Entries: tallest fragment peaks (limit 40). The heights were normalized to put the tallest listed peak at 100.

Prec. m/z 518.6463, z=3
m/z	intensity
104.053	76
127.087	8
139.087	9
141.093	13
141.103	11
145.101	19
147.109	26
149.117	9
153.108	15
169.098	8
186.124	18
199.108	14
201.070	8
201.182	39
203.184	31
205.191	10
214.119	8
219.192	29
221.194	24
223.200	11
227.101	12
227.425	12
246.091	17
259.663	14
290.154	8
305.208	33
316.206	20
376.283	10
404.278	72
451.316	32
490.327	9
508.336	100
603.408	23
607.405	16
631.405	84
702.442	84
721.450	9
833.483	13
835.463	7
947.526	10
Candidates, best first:
* (+304.21)-VNLAMNVGK(+304.21) (confidence 99%)
Mods: an iTRAQ 8-plex tag on the N-terminus and an iTRAQ 8-plex tag on K9; Elemental formula: C54[13C]14H120N18[15N]2O18S; Mass error: -3.2 ppm; Explained intensity: 61%; Backbone bonds with an ion: 7 of 8; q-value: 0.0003; Protein match: Pyruvate kinase (PKM, A0A452ET82); Residues: 490-498; Species: Capra hircus; Order not fixed by the main ion series: N2-L3
Assignments:
| m/z | ion |
|---|---|
| 508.336 | y2 |
| 631.405 | b3 |
| 702.442 | b4 |
| 104.053 | imm M |
| 404.278 | b1 |
| 451.316 | y1 |
| 603.408 | a3 |
| 186.124 | NV-CO internal |
| 246.091 | MN internal |
| 607.405 | y3 |
| 833.483 | b5 |
| 376.283 | a1 |
| 947.526 | b6 |
| 721.450 | y4 |
| 490.327 | a2 |
| 214.119 | NV internal |
| 835.463 | y5-NH3 |

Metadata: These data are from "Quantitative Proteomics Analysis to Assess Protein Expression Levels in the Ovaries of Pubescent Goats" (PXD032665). The sample analysed here came from Capra hircus. The study compares ovarian protein abundance between prepubertal and pubertal goats of an indigenous breed to find proteins linked to puberty onset. Left ovaries from three prepubertal and three pubertal goats were labelled with iTRAQ, pooled and analysed together by LC-MS/MS. Proteins were subjected to digestion with trypsin. The instrument was Q Exactive HF.